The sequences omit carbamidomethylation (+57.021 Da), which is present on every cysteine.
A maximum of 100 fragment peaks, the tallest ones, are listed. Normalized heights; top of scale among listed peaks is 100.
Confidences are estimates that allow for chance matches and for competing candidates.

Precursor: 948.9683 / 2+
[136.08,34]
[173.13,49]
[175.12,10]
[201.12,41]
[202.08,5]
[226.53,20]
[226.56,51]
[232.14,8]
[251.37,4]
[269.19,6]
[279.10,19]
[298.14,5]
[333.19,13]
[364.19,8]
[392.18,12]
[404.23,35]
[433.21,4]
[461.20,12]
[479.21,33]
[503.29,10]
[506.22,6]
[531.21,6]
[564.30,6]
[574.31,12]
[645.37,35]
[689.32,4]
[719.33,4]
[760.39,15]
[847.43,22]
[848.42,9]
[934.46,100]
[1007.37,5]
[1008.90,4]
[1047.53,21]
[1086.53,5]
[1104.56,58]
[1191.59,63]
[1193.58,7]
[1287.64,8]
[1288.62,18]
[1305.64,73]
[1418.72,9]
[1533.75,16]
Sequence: SIYDLNSGISSDAAVATGR 0.99
Elemental formula: C79H129N23O31 | Error: -0.2 ppm | Explained intensity: 83% | Backbone bonds with an ion: 16 of 18 | Protein: Glucoamylase (FOMPIDRAFT_154119, S8DWK5)
Ions assigned:
mz,ion
934.46,y10
1305.64,y14
1191.59,y13
1104.56,y12
173.13,a2
201.12,b2
645.37,y7
404.23,y4
136.08,Imm-Y
479.21,b4
847.43,y9
1047.53,y11
279.10,int(YD)
1288.62,y14-NH3
1533.75,y16
760.39,y8
333.19,y3
461.20,b4-H2O
392.18,int(IYD)
503.29,y5
175.12,y1
1418.72,y15
1287.64,y14-H2O
232.14,y2
364.19,b3
506.22,int(YDLN)
202.08,int(NS)
689.32,b6-NH3

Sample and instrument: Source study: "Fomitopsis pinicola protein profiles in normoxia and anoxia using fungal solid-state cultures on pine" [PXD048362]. Organism(s): Fomitopsis pinicola. Proteins were cut into peptides with trypsin. These spectra were measured on Orbitrap Exploris 480.